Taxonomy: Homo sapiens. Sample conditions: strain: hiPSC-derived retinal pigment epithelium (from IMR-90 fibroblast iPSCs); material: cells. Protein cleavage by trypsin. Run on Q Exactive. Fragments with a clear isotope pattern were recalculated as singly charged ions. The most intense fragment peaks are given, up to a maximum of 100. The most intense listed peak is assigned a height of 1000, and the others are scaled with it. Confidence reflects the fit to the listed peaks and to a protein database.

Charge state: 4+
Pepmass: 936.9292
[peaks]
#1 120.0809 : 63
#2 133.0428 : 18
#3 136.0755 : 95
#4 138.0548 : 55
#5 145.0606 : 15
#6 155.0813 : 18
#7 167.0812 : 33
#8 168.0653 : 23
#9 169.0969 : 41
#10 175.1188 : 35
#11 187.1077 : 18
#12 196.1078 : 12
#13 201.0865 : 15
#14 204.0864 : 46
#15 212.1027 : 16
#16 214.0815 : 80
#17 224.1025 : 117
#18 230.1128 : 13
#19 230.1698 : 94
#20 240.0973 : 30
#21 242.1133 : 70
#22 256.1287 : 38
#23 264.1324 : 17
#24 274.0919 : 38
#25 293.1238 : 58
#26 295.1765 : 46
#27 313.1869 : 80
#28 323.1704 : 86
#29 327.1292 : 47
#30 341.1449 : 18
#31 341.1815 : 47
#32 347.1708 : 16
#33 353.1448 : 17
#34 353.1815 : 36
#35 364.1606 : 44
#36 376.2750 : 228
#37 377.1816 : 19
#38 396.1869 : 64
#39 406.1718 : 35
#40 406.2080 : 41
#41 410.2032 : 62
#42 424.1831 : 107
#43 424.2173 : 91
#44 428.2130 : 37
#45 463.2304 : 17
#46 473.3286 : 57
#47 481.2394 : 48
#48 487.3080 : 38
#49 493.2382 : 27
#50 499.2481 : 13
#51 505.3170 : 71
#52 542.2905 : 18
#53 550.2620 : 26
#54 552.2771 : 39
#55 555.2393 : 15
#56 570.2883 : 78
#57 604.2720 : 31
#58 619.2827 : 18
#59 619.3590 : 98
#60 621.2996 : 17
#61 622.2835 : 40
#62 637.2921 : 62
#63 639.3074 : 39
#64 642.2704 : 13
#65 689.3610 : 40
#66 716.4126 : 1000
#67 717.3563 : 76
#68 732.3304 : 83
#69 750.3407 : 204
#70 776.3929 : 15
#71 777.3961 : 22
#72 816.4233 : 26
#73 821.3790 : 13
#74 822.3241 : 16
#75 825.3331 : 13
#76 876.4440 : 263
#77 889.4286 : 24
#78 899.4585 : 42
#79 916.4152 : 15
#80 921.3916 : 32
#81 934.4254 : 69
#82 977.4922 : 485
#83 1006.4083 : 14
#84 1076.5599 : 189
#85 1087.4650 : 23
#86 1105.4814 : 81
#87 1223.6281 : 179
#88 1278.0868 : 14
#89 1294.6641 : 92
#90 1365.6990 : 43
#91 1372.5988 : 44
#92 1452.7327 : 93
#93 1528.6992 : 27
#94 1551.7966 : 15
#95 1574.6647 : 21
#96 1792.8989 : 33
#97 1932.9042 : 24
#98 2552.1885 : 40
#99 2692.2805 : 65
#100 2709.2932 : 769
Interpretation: not identified